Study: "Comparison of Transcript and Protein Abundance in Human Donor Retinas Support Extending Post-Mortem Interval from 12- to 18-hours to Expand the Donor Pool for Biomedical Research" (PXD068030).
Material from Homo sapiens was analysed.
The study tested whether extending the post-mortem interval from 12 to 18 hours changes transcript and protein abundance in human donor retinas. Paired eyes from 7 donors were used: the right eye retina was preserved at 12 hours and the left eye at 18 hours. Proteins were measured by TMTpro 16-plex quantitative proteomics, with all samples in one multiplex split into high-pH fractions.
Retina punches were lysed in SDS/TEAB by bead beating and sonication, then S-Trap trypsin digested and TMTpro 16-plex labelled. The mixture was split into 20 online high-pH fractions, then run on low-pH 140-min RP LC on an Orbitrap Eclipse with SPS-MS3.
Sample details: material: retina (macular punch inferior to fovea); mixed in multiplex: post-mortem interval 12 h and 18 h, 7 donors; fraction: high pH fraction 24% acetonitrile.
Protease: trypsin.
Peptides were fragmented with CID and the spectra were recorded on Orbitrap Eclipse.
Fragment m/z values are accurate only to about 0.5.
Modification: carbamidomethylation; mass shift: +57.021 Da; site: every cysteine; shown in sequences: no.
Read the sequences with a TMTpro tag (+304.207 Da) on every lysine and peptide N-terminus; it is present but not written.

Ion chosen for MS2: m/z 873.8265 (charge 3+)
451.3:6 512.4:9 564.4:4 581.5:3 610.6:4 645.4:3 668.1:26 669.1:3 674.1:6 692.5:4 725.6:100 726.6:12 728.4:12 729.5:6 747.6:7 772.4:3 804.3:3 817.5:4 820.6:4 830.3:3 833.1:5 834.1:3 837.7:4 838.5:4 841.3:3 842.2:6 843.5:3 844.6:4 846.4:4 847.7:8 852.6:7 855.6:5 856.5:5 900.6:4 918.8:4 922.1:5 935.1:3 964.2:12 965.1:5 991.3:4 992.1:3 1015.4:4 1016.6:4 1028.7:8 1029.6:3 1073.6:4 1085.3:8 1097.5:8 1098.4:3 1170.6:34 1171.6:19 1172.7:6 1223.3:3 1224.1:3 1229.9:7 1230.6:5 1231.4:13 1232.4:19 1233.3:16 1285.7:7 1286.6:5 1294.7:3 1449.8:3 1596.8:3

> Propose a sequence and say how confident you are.
GAASKPVDDPSMYQLK
Assignment confidence: 0.99

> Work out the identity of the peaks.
{"451.3": "y1", "512.4": "b5^2", "564.4": "y2", "668.1": "b8^2", "692.5": "y3", "725.6": "b9^2", "817.5": "b11^2", "838.5": "y4-NH3", "855.6": "y4", "964.2": "b13^2", "1028.7": "b14^2", "1073.6": "y6", "1085.3": "b15^2 or y14-H2O^2", "1170.6": "y7", "1171.6": "y7+i", "1285.7": "y8", "1286.6": "y8+i", "1449.8": "b9", "1596.8": "y11"}

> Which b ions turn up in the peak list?
b5, b8, b9, b11, b13 and b14.

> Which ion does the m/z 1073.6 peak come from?
mz=1073.6; ion=y6; description=the last 6 residues (SMYQLK), charge 1+